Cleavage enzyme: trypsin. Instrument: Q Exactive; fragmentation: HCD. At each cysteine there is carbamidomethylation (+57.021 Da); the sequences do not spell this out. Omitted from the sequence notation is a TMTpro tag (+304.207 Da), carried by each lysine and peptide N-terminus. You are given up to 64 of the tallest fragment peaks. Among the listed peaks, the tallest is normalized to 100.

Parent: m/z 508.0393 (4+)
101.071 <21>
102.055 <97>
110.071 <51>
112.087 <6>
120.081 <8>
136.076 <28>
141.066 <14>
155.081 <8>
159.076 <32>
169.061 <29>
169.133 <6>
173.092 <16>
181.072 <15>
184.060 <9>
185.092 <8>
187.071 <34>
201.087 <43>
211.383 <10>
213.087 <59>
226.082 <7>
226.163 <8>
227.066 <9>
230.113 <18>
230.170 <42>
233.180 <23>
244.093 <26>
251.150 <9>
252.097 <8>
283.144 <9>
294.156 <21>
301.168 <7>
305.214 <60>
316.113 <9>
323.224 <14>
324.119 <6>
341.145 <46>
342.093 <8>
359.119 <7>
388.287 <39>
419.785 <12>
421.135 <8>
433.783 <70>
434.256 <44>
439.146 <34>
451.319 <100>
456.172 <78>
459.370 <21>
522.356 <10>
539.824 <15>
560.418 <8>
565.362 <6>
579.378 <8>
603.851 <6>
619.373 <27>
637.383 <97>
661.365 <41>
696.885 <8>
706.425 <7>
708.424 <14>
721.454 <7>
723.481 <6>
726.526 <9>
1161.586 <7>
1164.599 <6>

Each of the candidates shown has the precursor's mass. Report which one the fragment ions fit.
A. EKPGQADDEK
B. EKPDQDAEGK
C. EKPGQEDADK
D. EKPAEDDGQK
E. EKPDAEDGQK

Answer: B

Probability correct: 99%
Fragment matches:
  101.071 Q immonium
  102.055 E immonium
  226.163 y1++
  305.214 whole tag
  316.113 internal DAE
  341.145 internal PDQ
  359.119 internal DQD
  433.783 b2++
  434.256 b1
  451.319 y1
  456.172 internal PDQD
  539.824 b4++
  603.851 b5++
  619.373 y3-H2O
  637.383 y3
  661.365 b6++
  696.885 b7++
  708.424 y4